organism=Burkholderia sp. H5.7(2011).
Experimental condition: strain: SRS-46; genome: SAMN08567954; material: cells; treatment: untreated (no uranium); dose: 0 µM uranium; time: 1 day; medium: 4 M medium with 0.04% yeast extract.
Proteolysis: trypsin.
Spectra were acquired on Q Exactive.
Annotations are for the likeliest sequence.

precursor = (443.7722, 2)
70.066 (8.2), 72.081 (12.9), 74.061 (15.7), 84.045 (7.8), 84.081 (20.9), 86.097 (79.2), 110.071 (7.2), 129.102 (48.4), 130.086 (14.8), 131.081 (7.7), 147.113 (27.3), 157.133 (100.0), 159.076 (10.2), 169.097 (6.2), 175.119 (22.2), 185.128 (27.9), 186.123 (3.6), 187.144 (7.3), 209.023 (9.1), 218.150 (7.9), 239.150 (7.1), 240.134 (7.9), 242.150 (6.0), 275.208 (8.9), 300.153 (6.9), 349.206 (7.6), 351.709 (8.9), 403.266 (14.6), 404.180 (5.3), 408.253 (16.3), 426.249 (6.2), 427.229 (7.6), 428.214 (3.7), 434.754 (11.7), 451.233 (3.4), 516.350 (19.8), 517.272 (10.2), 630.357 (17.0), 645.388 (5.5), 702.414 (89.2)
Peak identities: 147.113 is y1 +K, 275.208 is y2 +K, 403.266 is y4 +GA, 516.350 is y5 +I, 645.388 is y6 +E, 702.414 is y7 +G, 351.709 is y7++, 408.253 is y8++ +L, 185.128 is b2 +AL, 242.150 is b3 +G, 129.102 is y1-H2O, 130.086 is y1-NH3, 157.133 is a2, 300.153 is LGE internal, 84.045 is Imm-E-H2O, 84.081 is Imm-K-NH3, 86.097 is Imm-L/I
Interpretation: ALGEIGAKK 99%
Monoisotopic mass: 885.5284 Da
Share of listed intensity explained: 71%
Bond coverage: 7 of 8
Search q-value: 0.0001
Neutral mass: 885.530 Da